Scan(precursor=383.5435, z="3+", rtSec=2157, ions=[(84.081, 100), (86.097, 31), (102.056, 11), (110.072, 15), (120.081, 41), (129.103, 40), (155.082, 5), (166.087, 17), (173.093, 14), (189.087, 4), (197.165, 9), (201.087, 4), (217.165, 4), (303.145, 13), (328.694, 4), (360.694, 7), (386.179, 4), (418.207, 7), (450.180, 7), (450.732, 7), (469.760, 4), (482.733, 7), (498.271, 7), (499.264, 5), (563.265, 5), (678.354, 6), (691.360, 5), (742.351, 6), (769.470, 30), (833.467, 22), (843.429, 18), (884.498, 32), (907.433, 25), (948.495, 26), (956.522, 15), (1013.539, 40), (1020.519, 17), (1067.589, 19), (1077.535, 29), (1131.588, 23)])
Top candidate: KLSEKIM[Oxidation]HF
Certainty: almost certain, 99%
PTMs: oxidation on M7 | Formula: C52H85N13O14S | Intensity explained: 45% | Source protein: ATP-dependent RNA helicase DDX1 (DDX1, Q92499) | Residues: 417-425 | Organism: Homo sapiens
Annotated peaks:
- Imm-K-NH3, 84.081
- Imm-L/I, 86.097
- Imm-E, 102.056
- Imm-H, 110.072
- Imm-F, 120.081
- y1, 166.087
- y2, 303.145
- y3-CH4SO, 386.179
- y3, 450.180
- y4-CH4SO, 499.264
- y4, 563.265
- y5, 691.360
- y7, 907.433
- y8-CH4SO, 956.522
- y8, 1020.519

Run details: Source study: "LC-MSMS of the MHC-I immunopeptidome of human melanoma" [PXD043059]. The sample material stems from Homo sapiens. Recorded for this sample: extract: MHC class I immunoprecipitated peptides. Peptides analyzed as is, no protease digest. The peptides were measured on orbitrap.